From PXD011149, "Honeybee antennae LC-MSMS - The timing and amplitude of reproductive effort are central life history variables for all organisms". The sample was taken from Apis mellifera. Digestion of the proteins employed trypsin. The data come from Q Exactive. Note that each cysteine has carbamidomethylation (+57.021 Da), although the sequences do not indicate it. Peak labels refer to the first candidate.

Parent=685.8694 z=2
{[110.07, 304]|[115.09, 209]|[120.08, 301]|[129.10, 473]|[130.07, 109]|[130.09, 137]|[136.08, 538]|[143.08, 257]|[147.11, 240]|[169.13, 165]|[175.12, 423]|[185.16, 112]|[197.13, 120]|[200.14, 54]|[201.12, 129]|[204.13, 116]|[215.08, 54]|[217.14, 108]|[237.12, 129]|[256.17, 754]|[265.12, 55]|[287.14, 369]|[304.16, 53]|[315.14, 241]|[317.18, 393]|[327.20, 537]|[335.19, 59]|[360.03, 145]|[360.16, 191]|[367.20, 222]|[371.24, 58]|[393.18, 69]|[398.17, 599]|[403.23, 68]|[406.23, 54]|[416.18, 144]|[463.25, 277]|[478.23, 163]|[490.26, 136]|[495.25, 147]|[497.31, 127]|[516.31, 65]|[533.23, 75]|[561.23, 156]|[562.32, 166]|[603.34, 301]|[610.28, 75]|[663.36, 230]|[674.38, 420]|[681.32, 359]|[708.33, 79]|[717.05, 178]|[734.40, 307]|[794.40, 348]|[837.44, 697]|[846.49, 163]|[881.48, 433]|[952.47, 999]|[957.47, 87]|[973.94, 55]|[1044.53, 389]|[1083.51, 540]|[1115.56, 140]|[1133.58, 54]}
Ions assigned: [(115.09, "a1"), (120.08, "Imm-F"), (129.10, "y1-H2O"), (130.09, "y1-NH3"), (136.08, "Imm-Y"), (143.08, "b1"), (147.11, "y1"), (256.17, "b2"), (317.18, "y3-H2O"), (327.20, "b3"), (335.19, "y3"), (406.23, "y4"), (463.25, "y5"), (490.26, "b4"), (562.32, "y6"), (663.36, "y7"), (734.40, "y8"), (881.48, "y9"), (1044.53, "y10"), (1115.56, "y11")]
Proposed peptides:
1) [+43.0058]-VIAYFATVGASTK	90%
Calculated mass: 1369.7242 Da
Precursor error: +0.1 ppm
Explained intensity: 40%
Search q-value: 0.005
Protein match: Myosin heavy chain, muscle isoform X13 (LOC409843, A0A7M7IMM0)
Residues: 193-205
Precursor neutral mass: 1369.724 Da